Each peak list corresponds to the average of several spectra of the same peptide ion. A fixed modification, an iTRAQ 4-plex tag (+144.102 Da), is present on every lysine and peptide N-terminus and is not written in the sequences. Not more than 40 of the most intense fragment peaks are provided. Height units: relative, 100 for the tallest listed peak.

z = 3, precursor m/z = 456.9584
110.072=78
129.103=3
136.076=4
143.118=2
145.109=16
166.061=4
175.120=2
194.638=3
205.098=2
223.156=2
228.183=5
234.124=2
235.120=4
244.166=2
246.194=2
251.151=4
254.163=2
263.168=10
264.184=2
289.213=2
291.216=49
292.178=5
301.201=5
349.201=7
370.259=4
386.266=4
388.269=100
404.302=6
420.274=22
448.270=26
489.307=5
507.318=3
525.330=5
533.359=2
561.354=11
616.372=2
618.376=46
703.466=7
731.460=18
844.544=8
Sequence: FGVLGIIHPK - 99%
Share of listed intensity explained: 89%
Fragment ions:
y1 291.22
y2 388.27
y2++ 194.64
y3 525.33
y3++ 263.17
b1 292.18
b2 349.20
b3 448.27
b4 561.35
b5 618.38
b6 731.46
b7 844.54
y2-H2O 370.26
y3-H2O 507.32
a1 264.18
a3 420.27
a4 533.36
a6 703.47
internal-IH-CO 223.16
internal-HP 235.12
internal-IH 251.15
Imm-H 110.07
tag ion 145.11

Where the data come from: The sample was taken from Plasmodium falciparum. Fragmentation method: HCD.